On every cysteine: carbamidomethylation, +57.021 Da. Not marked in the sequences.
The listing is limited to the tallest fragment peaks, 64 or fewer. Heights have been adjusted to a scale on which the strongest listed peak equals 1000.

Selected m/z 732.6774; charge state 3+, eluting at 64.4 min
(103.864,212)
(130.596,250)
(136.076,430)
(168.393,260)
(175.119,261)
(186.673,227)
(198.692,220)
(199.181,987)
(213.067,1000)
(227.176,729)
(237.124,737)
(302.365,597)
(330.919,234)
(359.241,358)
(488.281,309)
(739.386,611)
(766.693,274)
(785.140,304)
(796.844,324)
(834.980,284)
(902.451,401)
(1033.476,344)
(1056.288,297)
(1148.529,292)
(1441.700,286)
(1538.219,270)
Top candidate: ILTYNSNQNDMYNHEALR
Confidence in the match: 0.90
Modifications: none
Error: +1.7 ppm
Protein: Glutamyl-tRNA(Gln) amidotransferase subunit B, mitochondrial (PET112, P33893)
Fragment annotation:
| m/z | ion |
|---|---|
| 136.076 | imm Y |
| 175.119 | y1 |
| 199.181 | a2 |
| 227.176 | b2 |
| 359.241 | y3 |
| 488.281 | y4 |
| 739.386 | y6 |
| 902.451 | y7 |

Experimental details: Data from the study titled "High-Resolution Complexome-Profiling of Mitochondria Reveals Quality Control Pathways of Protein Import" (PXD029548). The specimen is from Saccharomyces cerevisiae. Conditions of this sample: material: isolated mitochondria; extract: digitonin-solubilised protein complexes, blue native gel slice; fraction: gel slice 113. Enzyme used for proteolysis: trypsin. The peptides were measured on Orbitrap Exploris 480.